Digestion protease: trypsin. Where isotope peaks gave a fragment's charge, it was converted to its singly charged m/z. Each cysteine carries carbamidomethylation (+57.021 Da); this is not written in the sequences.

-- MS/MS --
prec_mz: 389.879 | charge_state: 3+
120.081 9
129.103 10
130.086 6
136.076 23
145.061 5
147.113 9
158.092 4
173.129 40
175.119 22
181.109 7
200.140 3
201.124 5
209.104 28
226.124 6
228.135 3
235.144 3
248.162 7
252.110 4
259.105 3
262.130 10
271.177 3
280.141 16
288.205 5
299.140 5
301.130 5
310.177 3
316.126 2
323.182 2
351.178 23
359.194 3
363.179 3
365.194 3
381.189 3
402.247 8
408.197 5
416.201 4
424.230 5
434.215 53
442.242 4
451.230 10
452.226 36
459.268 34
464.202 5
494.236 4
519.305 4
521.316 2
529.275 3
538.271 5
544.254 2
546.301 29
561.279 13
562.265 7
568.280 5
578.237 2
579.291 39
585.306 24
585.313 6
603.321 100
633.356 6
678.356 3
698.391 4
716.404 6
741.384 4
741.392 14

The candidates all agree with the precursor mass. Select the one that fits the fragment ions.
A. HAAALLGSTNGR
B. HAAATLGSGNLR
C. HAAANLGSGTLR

B.

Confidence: 0.99
Fragment ions:
ion	m/z
y1	175.119
y2	288.205
y3	402.247
y4	459.268
y5	546.301
y6	603.321
y7	716.404
b2	209.104
b3	280.141
b4	351.178
b5	452.226
y1-NH3	158.092
y2-NH3	271.177
y4-NH3	442.242
y5-NH3	529.275
y6-H2O	585.313
y7-H2O	698.391
b3-H2O	262.130
b5-H2O	434.215
a2	181.109
a4	323.182
a5	424.230
internal GS	145.061
internal NL-CO	200.140
internal NL	228.135
internal SGN	259.105
internal GSGN	316.126
internal TLGS	359.194